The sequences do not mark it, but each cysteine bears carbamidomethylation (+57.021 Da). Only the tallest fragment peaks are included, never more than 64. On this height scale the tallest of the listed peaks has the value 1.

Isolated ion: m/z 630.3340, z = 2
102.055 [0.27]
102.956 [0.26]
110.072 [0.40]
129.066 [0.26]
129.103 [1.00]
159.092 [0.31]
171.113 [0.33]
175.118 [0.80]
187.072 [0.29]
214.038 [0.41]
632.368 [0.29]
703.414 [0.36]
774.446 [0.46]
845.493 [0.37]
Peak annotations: y1 (175.12) | y8 (774.45) | y9 (845.49) | y7 (703.41) | b2 (171.11) | y6 (632.37) | internal GE (187.07) | imm E (102.06)
Top hit: LGEDAAASVSALR - secure
PTMs: none
Elemental formula: C52H90N16O20
Calculated mass: 1258.6517 Da
Precursor mass error: +1.4 ppm
Bonds covered: 6 of 12
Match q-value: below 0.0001
Order taken from the database: L1-G2, E3-D4, S8-L12

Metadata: Source organism: Microbacterium sp. LEw-1055. Proteins separated by SDS-PAGE, bands sliced and digested with trypsin; peptides analysed by nanoLC-MS/MS on a Q Exactive HF with a 180-min gradient. Conditions of this sample: strain: Viu22. Digestion was done with trypsin. Instrument | Q Exactive HF.